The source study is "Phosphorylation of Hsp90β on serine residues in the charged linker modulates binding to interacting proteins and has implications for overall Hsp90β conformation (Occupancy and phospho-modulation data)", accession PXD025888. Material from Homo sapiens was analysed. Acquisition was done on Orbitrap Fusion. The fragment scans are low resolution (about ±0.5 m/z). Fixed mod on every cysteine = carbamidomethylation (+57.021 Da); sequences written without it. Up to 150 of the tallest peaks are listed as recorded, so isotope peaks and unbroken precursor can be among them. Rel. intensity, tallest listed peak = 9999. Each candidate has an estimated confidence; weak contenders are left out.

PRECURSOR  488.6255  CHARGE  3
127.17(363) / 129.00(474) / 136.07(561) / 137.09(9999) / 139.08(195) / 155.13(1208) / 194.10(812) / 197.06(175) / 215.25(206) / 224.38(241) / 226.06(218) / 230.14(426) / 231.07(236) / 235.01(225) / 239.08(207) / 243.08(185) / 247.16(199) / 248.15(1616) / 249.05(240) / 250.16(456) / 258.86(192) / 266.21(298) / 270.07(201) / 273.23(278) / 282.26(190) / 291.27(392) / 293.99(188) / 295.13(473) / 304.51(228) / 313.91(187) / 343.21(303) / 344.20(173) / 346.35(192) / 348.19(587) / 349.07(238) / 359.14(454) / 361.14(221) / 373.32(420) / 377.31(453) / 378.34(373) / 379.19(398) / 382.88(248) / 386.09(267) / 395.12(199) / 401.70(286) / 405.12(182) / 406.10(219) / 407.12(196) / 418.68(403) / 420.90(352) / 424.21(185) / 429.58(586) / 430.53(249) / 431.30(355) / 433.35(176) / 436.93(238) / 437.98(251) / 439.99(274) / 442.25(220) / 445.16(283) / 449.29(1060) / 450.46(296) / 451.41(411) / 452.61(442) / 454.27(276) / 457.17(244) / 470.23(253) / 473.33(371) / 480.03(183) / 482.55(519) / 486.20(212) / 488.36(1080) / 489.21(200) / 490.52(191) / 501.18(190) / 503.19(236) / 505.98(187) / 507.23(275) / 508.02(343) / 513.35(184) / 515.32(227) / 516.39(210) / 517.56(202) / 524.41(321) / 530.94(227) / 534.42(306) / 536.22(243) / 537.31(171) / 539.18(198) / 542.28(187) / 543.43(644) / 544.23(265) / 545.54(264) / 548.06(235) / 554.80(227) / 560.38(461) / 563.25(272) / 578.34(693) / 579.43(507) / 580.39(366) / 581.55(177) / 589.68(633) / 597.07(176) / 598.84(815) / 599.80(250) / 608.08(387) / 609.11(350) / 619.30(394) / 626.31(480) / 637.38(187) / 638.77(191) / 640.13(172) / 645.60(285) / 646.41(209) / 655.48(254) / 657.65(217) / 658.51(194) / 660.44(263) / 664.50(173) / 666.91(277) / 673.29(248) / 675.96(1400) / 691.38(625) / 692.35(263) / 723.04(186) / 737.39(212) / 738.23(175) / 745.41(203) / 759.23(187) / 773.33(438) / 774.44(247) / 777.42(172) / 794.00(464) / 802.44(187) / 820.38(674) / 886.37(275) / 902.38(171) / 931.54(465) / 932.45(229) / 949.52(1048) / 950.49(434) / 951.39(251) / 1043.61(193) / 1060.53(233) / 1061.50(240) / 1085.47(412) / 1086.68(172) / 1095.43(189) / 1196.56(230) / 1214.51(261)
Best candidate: LK[+8.0142]EK[+8.0142]EELETGK[+8.0142]K[+8.0142]
Reliability: confident
Modified residues: a heavy SILAC label on K2, a heavy SILAC label on K4, a heavy SILAC label on K11 and a heavy SILAC label on K12
Calculated mass: 1462.8549 Da
Mass error: -0.1 ppm
Intensity explained: 36%
Source protein: Eukaryotic translation initiation factor 5B (EIF5B, O60841)
Species: Homo sapiens
Precursor neutral mass: 1462.855 Da
Order not fixed by the main ion series: none
Peaks accounted for: y1-H2O 137.09, y1 155.13, b2 250.16, y2 291.27, y3 348.19, b3 379.19, y4 449.29, y4 isotope 450.46, b4 515.32, y5 578.34, y10-H2O^2+ 598.84, y11^2+ 675.96, y6 691.38, y6 isotope 692.35, b6 773.33, b6 isotope 774.44, y7 820.38, y8 949.52, y8 isotope 950.49